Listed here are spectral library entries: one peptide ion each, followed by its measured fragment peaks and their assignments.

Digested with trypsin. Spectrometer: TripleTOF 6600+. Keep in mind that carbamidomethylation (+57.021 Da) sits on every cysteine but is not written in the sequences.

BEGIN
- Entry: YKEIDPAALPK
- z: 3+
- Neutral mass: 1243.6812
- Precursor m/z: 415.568
#	M/Z	norm. int.	annotation
1	116.07	12
2	120.08	4
3	129.10	18	y1-H2O
4	130.09	4	y1-NH3
5	136.07	15	Imm-Y
6	141.10	4	int. PA-CO
7	147.11	6	y1
8	169.10	5	int. PA
9	199.18	4
10	213.09	6
11	226.15	6	y2-H2O
12	240.13	11	int. PAA
13	244.16	81	y2
14	253.66	16
15	292.17	10	b2
16	325.22	8
17	325.67	3
18	340.15	5
19	357.25	16	y3
20	401.16	2
21	409.21	14	b7^2+
22	421.20	11	b3
23	428.29	98	y4
24	468.25	5
25	486.26	13	int. KEID
26	499.32	44	y5
27	514.25	9
28	534.30	15	b4
29	535.29	5
30	536.24	13
31	541.32	10	y10^2+
32	560.30	5
33	596.38	81	y6
34	596.38	100
35	603.31	17
36	611.34	4
37	612.32	4
38	621.33	7
39	631.31	11	b5-H2O
40	632.30	10	b5-NH3
41	649.32	91	b5
42	649.32	47
43	675.32	8
44	683.34	5
45	720.35	4
46	721.40	4
47	746.37	30	b6
48	746.38	7
49	776.38	2
50	789.42	8
51	816.48	1
52	816.55	1
53	817.40	14	b7
54	818.43	5
55	829.44	36
56	838.47	4
57	862.38	3
58	888.44	7	b8
59	1200.48	5
END
Match confidence: 99%

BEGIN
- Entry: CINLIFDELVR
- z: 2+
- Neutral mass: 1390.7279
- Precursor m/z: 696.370
#	M/Z	norm. int.	annotation
1	120.08	21
2	120.11	7
3	133.05	14
4	161.04	14
5	215.14	21
6	246.12	71	a2
7	248.13	14
8	256.20	21
9	274.12	29	b2
10	341.22	14	int. INL
11	388.16	29	b3
12	389.15	7
13	389.20	14
14	501.24	29
15	502.25	21
16	503.25	21
17	586.35	14
18	588.34	14
19	598.33	14
20	614.35	17
21	616.24	21
22	631.34	14	y5
23	632.35	43
24	633.34	21
25	664.31	21
26	764.32	14
27	778.40	29	y6
28	779.42	56
29	780.41	14
30	865.38	14
31	891.50	36	y7
32	892.50	61
33	893.50	22
34	924.97	14
35	969.89	7
36	969.94	7
37	1002.52	14
38	1005.61	29
39	1006.52	7
40	1006.59	21
41	1118.64	36	y9
42	1120.63	100
43	1129.61	14
44	1148.47	7
45	1148.52	7
46	1233.75	6
47	1244.66	7
48	1244.73	7
49	1268.54	6
50	1312.54	6
51	1313.63	6
52	1334.63	6
53	1356.74	6
54	1385.65	6
55	1392.01	6
56	1462.78	6
57	1499.68	6
END
Match confidence: 99%